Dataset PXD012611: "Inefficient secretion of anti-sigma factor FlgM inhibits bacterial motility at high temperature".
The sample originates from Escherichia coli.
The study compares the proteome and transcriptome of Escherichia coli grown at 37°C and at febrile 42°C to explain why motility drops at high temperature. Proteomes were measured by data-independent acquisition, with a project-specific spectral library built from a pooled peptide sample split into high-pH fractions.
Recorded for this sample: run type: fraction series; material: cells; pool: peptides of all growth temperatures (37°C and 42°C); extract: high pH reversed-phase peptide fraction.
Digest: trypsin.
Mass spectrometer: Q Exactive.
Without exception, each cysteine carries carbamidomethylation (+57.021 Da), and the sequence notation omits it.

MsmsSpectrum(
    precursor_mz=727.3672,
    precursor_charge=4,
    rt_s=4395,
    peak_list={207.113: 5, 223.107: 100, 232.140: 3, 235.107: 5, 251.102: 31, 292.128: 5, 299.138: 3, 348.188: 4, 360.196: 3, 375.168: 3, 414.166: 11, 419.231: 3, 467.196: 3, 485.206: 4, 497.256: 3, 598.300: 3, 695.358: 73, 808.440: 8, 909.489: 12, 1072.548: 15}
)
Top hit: SYYALAESVKNIFGYQYTIPTHQGR (90%)
Chemical formula: C134H196N34O39
Calculated mass: 2905.4399 Da
Mass error: -0.1 ppm
From protein: Tryptophanase (tnaA, Q8XB34)
Protein positions: 79-103
Species: Escherichia coli
Order taken from the database: S1-Y2, L5-Q16, G24-R25
Fragment annotation:
int. YA-CO: 207.113
a2: 223.107
y2: 232.140
int. YA: 235.107
b2: 251.102
int. YQ: 292.128
y3: 360.196
b3: 414.166
int. YALA: 419.231
b4-H2O: 467.196
b4: 485.206
y4: 497.256
y5: 598.300
y6: 695.358
y7: 808.440
y8: 909.489
y9: 1072.548